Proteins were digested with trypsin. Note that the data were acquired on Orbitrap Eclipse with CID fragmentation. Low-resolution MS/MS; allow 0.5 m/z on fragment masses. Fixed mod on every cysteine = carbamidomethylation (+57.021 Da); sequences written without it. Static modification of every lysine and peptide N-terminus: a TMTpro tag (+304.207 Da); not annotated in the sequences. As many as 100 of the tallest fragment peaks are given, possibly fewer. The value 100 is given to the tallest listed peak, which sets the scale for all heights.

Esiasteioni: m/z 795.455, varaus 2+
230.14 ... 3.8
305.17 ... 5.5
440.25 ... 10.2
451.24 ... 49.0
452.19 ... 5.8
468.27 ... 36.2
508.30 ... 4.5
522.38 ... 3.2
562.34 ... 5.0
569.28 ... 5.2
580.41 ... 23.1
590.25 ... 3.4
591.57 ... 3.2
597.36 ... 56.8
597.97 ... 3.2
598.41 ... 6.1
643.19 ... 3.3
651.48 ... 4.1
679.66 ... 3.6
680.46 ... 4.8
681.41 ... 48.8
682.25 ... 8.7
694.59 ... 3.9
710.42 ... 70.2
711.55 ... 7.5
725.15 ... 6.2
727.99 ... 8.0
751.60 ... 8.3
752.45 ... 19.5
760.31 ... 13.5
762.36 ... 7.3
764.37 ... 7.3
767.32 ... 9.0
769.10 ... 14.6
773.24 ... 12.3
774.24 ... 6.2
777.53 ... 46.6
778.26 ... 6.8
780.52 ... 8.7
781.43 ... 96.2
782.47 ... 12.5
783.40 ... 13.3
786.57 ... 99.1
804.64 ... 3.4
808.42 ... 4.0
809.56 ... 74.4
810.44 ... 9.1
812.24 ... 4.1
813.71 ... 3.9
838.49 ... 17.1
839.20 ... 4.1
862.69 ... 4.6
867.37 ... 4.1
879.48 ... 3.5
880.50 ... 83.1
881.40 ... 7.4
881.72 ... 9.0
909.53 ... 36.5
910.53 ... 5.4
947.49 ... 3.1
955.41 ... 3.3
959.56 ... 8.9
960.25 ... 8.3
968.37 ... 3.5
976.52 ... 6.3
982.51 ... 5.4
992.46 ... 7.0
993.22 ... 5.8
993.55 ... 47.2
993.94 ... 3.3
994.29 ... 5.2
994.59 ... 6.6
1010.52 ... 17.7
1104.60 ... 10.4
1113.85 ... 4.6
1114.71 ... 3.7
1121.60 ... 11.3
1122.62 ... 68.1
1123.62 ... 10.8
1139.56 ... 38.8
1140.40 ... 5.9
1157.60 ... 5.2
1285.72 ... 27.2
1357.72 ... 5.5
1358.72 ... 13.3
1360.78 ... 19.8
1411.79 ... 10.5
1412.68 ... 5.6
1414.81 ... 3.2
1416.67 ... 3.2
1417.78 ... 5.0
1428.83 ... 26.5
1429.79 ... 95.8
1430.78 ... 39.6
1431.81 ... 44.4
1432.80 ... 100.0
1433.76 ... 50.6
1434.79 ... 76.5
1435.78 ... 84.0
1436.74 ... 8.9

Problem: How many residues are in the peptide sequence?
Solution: Residues: 9.

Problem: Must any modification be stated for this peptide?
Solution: Nope.

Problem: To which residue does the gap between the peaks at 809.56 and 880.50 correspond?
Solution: Spacing 70.94 -> alanine (A), residue mass 71.04.

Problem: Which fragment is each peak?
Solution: 440.25 a1; 451.24 y1; 452.19 y1 isotope; 468.27 b1; 569.28 a2; 580.41 y2; 597.36 b2; 681.41 y3; 682.25 y3 isotope; 710.42 b3; 711.55 b3 isotope; 752.45 y4; 781.43 b4; 782.47 b4 isotope; 786.57 precursor-H2O 2+; 809.56 y5; 810.44 y5 isotope; 838.49 b5; 880.50 y6; 881.40 y6 isotope; 909.53 b6; 910.53 b6 isotope; 976.52 y7-NH3; 982.51 a7; 992.46 b7-H2O; 993.55 y7; 1010.52 b7; 1104.60 y8-H2O; 1121.60 b8-H2O; 1122.62 y8; 1123.62 y8 isotope; 1139.56 b8; 1140.40 b8 isotope

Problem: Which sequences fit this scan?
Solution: YELAGATEK
Est. probability: 0.99

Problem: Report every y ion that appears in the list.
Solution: y1, y2, y3, y4, y5, y6, y7 and y8.

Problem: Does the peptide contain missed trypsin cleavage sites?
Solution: It has none.